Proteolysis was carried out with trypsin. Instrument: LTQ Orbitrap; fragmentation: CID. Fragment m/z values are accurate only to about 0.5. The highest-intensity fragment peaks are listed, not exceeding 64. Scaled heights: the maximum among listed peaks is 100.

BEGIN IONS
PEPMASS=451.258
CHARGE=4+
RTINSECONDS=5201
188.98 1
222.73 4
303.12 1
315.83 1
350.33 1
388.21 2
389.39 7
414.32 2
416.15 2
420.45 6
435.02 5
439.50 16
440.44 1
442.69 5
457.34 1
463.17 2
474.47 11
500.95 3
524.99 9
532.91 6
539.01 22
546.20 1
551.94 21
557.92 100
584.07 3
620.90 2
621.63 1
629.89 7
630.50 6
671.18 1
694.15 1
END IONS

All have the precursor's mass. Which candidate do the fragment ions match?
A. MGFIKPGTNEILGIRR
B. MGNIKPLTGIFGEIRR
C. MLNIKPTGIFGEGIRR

MGNIKPLTGIFGEIRR, listed as B. Compare the matched b and y ions: 5 for A, 18 for B and 6 for C.

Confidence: very high, 99%
Identified fragments: 222.73 is y3++ +IRR | 630.50 is y5 +GE | 389.39 is y6++ +F | 474.47 is y8++ +GI | 524.99 is y9++ +T | 629.89 is y11++ +PL | 463.17 is y12+++ +K | 500.95 is y13+++ +I | 539.01 is y14+++ +N | 557.92 is y15+++ +G | 620.90 is y11-H2O++